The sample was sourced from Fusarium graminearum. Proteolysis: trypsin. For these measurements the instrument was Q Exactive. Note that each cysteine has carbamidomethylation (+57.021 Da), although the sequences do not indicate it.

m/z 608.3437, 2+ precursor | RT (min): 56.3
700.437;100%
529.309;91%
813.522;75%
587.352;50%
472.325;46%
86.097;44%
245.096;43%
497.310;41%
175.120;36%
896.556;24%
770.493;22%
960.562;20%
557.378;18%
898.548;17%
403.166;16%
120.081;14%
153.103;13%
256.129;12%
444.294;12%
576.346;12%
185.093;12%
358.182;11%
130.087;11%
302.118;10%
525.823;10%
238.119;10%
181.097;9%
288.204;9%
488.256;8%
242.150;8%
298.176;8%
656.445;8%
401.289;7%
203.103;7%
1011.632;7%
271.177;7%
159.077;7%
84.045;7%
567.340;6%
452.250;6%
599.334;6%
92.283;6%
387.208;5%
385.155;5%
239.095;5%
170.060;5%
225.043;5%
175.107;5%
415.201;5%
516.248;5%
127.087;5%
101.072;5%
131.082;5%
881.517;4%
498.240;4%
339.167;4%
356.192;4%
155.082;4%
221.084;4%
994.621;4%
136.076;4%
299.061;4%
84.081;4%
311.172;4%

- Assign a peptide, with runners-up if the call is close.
  TGPM(ox)ILDALIR, probability 0.99

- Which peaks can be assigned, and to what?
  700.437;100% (y6)
529.309;91% (y9^2)
813.522;75% (y7)
587.352;50% (y5)
472.325;46% (y4)
86.097;44% (imm L/I)
245.096;43% (PM(ox) internal)
497.310;41% (y9-CH4SO^2)
175.120;36% (y1)
896.556;24% (y8-CH4SO)
770.493;22% (n/a)
960.562;20% (y8)
557.378;18% (n/a)
898.548;17% (n/a)
403.166;16% (b4)
120.081;14% (n/a)
153.103;13% (n/a)
256.129;12% (b3)
444.294;12% (n/a)
576.346;12% (parent-CH4SO^2)
185.093;12% (n/a)
358.182;11% (PM(ox)I internal)
130.087;11% (n/a)
302.118;10% (GPM(ox) internal)
525.823;10% (n/a)
238.119;10% (b3-H2O)
181.097;9% (n/a)
288.204;9% (y2)
488.256;8% (a5)
242.150;8% (n/a)
298.176;8% (n/a)
656.445;8% (n/a)
401.289;7% (y3)
203.103;7% (n/a)
1011.632;7% (n/a)
271.177;7% (y2-NH3)
159.077;7% (b2)
84.045;7% (n/a)
567.340;6% (n/a)
452.250;6% (b5-CH4SO)
599.334;6% (parent-H2O^2)
92.283;6% (n/a)
387.208;5% (n/a)
385.155;5% (b4-H2O)
239.095;5% (n/a)
170.060;5% (n/a)
225.043;5% (n/a)
175.107;5% (n/a)
415.201;5% (GPM(ox)I internal)
516.248;5% (b5)
127.087;5% (GP-CO internal)
101.072;5% (n/a)
131.082;5% (a2)
881.517;4% (n/a)
498.240;4% (b5-H2O)
339.167;4% (b4-CH4SO)
356.192;4% (n/a)
155.082;4% (GP internal)
221.084;4% (n/a)
994.621;4% (n/a)
136.076;4% (n/a)
299.061;4% (n/a)
84.081;4% (n/a)
311.172;4% (n/a)
Further peaks fit a co-eluting peptide: TTLQNVLGVLR (2+), giving 203.103 b2 | 444.294 y4 | 557.378 y5 | 656.445 y6 | 770.493 y7 | 898.548 y8 | 1011.632 y9